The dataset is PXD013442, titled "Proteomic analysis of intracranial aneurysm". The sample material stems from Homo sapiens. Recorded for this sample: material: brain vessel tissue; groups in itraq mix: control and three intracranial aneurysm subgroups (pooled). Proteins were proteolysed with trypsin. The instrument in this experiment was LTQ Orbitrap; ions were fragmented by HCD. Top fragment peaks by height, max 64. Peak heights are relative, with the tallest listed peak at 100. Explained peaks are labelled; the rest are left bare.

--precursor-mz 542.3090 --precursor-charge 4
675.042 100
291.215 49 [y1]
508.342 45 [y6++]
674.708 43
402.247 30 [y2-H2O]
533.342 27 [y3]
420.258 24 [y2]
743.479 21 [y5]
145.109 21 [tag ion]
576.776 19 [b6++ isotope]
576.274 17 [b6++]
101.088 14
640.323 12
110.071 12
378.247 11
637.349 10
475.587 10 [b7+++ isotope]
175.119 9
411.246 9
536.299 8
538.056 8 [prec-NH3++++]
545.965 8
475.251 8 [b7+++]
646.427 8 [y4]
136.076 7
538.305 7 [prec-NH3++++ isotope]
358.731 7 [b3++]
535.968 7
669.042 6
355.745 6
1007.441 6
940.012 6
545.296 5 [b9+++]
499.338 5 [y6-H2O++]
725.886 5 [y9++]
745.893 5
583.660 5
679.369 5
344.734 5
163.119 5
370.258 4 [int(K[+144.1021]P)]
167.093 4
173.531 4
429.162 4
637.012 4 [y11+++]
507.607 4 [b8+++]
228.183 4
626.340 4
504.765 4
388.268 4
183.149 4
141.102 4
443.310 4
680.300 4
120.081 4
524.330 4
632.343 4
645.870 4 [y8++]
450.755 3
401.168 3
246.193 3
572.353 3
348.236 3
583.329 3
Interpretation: [+144.1021]-LK[+144.1021]E[+57.0215]C[+57.0215]C[+57.0215]DK[+144.1021]PLLEK[+144.1021]
How sure: 90%
Also possible: none found
Monoisotopic mass: 2165.2036 Da
Precursor error: +1.5 ppm
Species: Bos taurus
Observed mass: 2165.207 Da